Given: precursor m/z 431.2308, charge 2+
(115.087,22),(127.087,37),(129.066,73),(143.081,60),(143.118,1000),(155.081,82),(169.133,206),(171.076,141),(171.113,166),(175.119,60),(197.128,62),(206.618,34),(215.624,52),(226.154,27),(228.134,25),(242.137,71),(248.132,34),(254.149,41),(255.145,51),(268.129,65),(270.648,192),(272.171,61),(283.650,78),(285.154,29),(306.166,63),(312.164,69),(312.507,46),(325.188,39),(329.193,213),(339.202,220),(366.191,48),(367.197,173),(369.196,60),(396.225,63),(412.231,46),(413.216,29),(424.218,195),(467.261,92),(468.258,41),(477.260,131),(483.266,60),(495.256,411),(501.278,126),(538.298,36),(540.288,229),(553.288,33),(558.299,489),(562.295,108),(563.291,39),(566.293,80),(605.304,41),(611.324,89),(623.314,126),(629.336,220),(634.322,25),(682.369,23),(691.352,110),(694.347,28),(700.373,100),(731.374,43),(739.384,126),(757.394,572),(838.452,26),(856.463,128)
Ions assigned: 175.12 y1; 272.17 y2; 329.19 y3; 563.29 y5; 691.35 y7; 171.11 b2; 228.13 b3; 255.15 y2-NH3; 312.16 y3-NH3; 143.12 a2
Peptide candidates:
1. GLGAFSGPR (confidence 0.80)
2. something unlisted (confidence 0.20)

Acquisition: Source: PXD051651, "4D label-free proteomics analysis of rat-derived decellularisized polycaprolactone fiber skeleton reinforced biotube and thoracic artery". The sample was sourced from Rattus norvegicus. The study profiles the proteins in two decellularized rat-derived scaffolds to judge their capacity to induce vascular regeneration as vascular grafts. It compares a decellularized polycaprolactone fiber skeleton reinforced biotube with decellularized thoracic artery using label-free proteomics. Conditions of this sample: material: decellularized polycaprolactone fiber reinforced biotube. The enzyme used for digestion was trypsin. Peptides were fragmented with HCD and the spectra were recorded on Orbitrap Fusion.